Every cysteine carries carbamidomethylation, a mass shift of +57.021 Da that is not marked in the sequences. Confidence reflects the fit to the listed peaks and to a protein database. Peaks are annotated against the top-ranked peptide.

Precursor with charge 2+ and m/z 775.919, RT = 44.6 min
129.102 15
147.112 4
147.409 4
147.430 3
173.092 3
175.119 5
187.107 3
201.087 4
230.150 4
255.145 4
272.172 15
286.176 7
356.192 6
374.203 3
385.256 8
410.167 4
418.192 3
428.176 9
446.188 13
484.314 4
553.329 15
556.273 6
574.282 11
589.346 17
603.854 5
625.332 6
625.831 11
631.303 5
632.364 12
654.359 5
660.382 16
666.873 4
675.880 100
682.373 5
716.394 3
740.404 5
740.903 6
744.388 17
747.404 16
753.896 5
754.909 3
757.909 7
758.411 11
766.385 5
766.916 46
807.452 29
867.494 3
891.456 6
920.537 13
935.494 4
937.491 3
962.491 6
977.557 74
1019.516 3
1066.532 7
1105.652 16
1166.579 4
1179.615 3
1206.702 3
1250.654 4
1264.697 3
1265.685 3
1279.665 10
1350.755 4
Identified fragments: y1 (175.12) | y2 (272.17) | y3 (385.26) | y5 (589.35) | y6 (660.38) | y7 (807.45) | y8 (920.54) | y9 (977.56) | y10 (1105.65) | y10++ (553.33) | y11 (1206.70) | y11++ (603.85) | y12++ (632.36) | y13 (1350.76) | y13++ (675.88) | y14++ (740.40) | b2 (201.09) | b5 (446.19) | b6 (574.28) | b7 (631.30) | b8 (744.39) | b9 (891.46) | b10 (962.49) | b11 (1019.52) | b12 (1166.58) | b13 (1279.67) | y2-NH3 (255.15) | y13-H2O++ (666.87) | b5-H2O (428.18) | b6-H2O (556.27) | a2 (173.09) | a5 (418.19) | a8 (716.39) | prec-H2O++ (766.92) | TK internal (230.15) | SGTK internal (374.20) | y14++ iso1 (740.90)
Candidate: AESGTKGLFAGFLPR [0.99]
Molecular formula: C71H111N19O20 | Calculated monoisotopic mass: 1549.8253 Da | Bonds covered: 14 of 14

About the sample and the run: Experimental condition: run type: standard. Ion dissociation was performed by HCD. Source: synthetic peptides.